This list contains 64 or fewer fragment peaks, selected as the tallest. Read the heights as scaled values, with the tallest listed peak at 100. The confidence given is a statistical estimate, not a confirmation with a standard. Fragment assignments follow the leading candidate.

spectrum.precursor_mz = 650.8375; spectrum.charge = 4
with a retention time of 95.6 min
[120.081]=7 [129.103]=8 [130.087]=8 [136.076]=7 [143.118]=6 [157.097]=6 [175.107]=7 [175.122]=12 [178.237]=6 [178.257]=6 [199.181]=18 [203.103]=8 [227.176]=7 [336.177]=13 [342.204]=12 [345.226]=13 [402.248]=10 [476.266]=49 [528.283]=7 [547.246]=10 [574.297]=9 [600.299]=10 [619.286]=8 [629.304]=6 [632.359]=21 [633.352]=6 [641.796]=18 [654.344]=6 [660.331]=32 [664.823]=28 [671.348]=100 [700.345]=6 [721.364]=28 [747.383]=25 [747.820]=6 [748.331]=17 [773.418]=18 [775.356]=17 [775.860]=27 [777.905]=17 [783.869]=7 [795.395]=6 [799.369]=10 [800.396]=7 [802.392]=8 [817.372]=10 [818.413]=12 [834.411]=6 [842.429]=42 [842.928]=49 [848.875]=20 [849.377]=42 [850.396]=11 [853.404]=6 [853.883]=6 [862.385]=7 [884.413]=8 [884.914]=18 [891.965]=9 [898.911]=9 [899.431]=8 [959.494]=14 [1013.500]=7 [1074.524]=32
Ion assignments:
  476.266 y4+
  842.928 b15++ M+1
  842.429 b15++
  721.364 b7+
  664.823 b12++
  747.383 y7+
  632.359 y6+
  777.905 b14++
  345.226 y3+
  818.413 y8+
  175.122 y1+
  600.299 b11++
  891.965 b16++
  1013.500 b19++
Top hit: IENHAGVNNIHEILEVADGVMVAR, probability 99%
Modifications: none
Calculated mass: 2599.3177 Da
Precursor mass error: +1.2 ppm
Intensity explained: 33%
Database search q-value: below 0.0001
Order not shown by the fragments: I1-V7, N8-H11, V22-A23
Likely interfering peptide: LLDWILEENR/2 at m/z 650.85, with b2+ 227.176, b3+ 342.204, b4+ 528.283, y4+ 547.246, y5+ 660.331, y6+ 773.418, y7+ 959.494, y8+ 1074.524

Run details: Source species: Moorella thermoacetica ATCC 39073. Digest: trypsin. Fragment spectra were generated by HCD and measured on Orbitrap Fusion Lumos.